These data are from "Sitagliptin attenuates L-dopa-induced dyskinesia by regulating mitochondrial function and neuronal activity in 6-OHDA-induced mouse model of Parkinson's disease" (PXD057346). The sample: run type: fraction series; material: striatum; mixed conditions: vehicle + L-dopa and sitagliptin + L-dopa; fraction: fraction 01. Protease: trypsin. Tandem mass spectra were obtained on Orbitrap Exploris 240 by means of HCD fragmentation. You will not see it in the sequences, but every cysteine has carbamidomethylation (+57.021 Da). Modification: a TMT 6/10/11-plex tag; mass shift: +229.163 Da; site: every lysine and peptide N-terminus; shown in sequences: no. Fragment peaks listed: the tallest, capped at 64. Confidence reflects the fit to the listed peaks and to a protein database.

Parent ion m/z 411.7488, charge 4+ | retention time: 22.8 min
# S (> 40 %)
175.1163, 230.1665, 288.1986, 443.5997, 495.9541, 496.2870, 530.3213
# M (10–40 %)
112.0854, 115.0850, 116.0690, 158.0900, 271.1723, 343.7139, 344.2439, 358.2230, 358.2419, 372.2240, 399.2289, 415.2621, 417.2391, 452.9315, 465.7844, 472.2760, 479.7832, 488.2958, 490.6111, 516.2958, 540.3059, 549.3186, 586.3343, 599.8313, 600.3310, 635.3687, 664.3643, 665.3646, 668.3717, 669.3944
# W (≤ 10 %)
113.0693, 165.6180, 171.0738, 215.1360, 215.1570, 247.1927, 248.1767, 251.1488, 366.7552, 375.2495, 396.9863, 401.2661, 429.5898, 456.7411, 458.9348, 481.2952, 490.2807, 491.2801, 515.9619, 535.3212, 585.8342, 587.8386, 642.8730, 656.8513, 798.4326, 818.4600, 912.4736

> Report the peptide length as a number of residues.
A total of 9 residues.

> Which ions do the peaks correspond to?
y1 (175.1163) | y2 (288.1986) | y3 (417.2391) | y4 (530.3213) | y5²⁺ (343.7139) | y8³⁺ (429.5898) | b1 (358.2230) | b2²⁺ (358.2419) | b3²⁺ (415.2621) | b4²⁺ (479.7832) | b5³⁺ (372.2240) | b7³⁺ (452.9315) | y1-NH3 (158.0900) | y2-NH3 (271.1723) | y3-H2O (399.2289) | y5-NH3 (669.3944) | y6-NH3 (798.4326) | y7-NH3 (912.4736) | y7-NH3²⁺ (456.7411) | y8-NH3²⁺ (635.3687) | b5-NH3²⁺ (549.3186) | immonium R-NH3 (112.0854) | whole tag (230.1665)

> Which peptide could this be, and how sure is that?
1. QKNERLELR | confident, 99%

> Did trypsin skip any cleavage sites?
Yes, 2: after K2 and R5.